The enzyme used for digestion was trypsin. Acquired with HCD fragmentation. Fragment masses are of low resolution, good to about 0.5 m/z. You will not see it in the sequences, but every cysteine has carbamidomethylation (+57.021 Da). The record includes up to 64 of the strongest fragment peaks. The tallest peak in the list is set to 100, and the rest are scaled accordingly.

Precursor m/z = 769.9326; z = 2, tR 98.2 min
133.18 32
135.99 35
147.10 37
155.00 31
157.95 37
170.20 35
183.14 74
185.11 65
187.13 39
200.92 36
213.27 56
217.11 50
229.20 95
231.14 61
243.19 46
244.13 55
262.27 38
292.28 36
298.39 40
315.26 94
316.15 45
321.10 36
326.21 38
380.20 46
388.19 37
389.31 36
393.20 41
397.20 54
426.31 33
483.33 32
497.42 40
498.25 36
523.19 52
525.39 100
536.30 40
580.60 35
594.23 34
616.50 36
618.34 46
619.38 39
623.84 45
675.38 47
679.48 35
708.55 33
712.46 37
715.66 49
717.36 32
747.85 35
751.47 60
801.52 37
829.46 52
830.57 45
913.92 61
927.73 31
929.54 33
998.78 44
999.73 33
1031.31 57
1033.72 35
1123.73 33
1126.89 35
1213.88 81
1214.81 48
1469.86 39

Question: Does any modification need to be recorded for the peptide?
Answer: Nope.

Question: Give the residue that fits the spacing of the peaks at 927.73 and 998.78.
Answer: Delta = 71.05; match: alanine (A) (residue mass 71.04).

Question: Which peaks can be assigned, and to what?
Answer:
ion	m/z
y1 +K	147.10
y3 +PA	315.26
y5 +PL	525.39
y9	927.73
y10 +A	998.78
y11 +Q	1126.89
y12 +S	1213.88
b2 +DP	213.27
b3 +I	326.21
a3	298.39
y10+i	999.73
y12+i	1214.81

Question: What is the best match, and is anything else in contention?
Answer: DPISQAAFALPLPAK
Assignment confidence: 99%

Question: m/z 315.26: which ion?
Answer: The peak at m/z 315.26 is y3: the last 3 residues (PAK), charge 1+.

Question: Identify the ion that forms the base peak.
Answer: The ion y5 gives the peak at m/z 525.39; it corresponds to the last 5 residues (PLPAK), charge 1+.

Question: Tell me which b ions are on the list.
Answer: b2 and b3.

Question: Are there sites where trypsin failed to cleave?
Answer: No.